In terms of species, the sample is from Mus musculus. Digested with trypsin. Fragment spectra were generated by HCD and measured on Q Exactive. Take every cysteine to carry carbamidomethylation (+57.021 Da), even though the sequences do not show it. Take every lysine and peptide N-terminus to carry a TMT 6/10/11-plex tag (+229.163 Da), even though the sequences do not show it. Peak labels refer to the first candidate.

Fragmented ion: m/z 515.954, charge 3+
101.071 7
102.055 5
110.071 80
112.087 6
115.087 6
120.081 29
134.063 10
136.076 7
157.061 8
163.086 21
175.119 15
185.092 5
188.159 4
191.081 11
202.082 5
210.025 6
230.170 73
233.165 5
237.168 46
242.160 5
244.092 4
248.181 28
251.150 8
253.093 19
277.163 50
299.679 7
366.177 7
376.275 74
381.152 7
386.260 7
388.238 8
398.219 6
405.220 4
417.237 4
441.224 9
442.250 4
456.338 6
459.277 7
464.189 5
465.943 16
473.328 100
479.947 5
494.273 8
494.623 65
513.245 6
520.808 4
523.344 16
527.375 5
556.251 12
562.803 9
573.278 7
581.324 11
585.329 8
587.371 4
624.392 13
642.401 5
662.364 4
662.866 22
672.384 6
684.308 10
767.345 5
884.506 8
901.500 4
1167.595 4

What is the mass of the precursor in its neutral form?
Take the m/z, subtract 1.00728, multiply what remains by 3, and you get 1544.840 Da.

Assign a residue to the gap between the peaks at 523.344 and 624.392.
Subtraction gives 101.048, which matches the residue mass of threonine (T) (101.048).

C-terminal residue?
K, lysine.

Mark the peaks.
376.275 is y1 | 523.344 is y2 | 624.392 is y3 | 884.506 is y5 | 520.808 is y6^2+ | 585.329 is y7^2+ | 442.250 is b2-CH4SO | 494.623 is prec-CH4SO^3+ | 102.055 is immonium E | 112.087 is immonium R-NH3 | 120.081 is immonium F | 136.076 is immonium Y | 230.170 is tag ion

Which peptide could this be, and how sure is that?
M(ox)ERPYTFK
Match confidence: secure, 99%